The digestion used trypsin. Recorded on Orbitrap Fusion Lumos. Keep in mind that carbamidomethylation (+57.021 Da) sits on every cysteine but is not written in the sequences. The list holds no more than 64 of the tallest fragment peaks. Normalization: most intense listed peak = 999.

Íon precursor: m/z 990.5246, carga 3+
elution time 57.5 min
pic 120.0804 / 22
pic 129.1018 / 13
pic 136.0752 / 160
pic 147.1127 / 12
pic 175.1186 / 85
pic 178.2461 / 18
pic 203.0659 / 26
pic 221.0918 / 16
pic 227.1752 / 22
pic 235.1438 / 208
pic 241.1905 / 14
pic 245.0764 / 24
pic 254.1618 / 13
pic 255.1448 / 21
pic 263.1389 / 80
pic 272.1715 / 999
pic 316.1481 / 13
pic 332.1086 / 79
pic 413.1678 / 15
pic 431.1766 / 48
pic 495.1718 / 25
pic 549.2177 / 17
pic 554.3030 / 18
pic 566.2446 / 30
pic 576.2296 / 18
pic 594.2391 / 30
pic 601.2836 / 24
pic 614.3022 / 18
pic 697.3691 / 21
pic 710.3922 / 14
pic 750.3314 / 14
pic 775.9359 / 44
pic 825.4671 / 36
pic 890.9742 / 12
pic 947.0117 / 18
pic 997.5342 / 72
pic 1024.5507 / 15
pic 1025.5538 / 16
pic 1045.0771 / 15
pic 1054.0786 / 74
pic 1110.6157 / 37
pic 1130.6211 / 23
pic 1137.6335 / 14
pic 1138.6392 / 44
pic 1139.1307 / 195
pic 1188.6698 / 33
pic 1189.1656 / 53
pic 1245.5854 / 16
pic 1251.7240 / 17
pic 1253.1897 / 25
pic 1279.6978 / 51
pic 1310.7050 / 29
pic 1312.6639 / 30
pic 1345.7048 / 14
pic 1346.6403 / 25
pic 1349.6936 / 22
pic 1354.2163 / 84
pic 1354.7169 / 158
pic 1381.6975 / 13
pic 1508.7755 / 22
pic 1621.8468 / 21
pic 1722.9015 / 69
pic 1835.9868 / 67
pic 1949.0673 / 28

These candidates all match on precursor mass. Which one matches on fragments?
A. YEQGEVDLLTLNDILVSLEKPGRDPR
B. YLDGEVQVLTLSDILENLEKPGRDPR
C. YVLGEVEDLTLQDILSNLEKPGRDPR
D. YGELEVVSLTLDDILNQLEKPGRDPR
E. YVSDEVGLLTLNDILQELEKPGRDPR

E

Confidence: 99%
Identified fragments: 175.1186 -> y1, 272.1715 -> y2, 697.3691 -> y6, 825.4671 -> y7, 775.9359 -> y13^2, 947.0117 -> y16^2, 997.5342 -> y17^2, 1054.0786 -> y18^2, 1110.6157 -> y19^2, 1139.1307 -> y20^2, 1188.6698 -> y21^2, 1253.1897 -> y22^2, 1310.7050 -> y23^2, 1354.2163 -> y24^2, 263.1389 -> b2, 594.2391 -> b5, 750.3314 -> b7, 1349.6936 -> b24^2, 254.1618 -> y2-H2O, 255.1448 -> y2-NH3, 710.3922 -> y12-H2O^2, 1045.0771 -> y18-H2O^2, 1130.6211 -> y20-NH3^2, 1345.7048 -> y24-NH3^2, 576.2296 -> b5-H2O, 235.1438 -> a2, 566.2446 -> a5, 203.0659 -> internal SD, 227.1752 -> internal LL, 245.0764 -> internal DE, 332.1086 -> internal SDE, 431.1766 -> internal VSDE, 136.0752 -> Y immonium, 1189.1656 -> y21^2 M+1, 1354.7169 -> y24^2 M+1